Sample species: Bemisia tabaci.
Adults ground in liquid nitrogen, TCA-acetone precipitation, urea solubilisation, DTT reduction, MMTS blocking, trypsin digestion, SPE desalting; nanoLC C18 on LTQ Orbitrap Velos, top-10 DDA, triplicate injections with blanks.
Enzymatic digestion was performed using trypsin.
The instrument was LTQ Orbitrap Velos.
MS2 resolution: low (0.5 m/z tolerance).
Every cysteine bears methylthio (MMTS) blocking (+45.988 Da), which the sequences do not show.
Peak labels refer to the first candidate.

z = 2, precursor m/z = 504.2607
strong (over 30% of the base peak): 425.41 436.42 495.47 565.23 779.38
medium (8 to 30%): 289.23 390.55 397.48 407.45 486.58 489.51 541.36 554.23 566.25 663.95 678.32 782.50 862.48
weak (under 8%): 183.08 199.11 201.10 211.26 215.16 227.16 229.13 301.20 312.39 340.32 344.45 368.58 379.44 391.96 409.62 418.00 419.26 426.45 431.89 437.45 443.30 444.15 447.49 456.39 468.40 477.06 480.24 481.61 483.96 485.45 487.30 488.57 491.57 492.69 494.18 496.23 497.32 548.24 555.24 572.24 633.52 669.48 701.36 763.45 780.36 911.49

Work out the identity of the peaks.
a2 at 201.10, b2 at 229.13, y2 at 289.23, y6++ at 390.55, y3-NH3 at 419.26, y3 at 436.42, y3 iso1 at 437.45, b4 at 443.30, p-H2O++ at 495.47, y4-NH3 at 548.24, b5-H2O at 554.23, b5-H2O iso1 at 555.24, y4 at 565.23, y4 iso1 at 566.25, b5 at 572.24, y5 at 678.32, b6-H2O at 701.36, y6 at 779.38, y6 iso1 at 780.36

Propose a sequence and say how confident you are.
1) EVTIEFNR 0.99

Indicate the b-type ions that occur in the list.
b2, b4 and b5.

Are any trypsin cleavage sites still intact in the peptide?
No missed sites.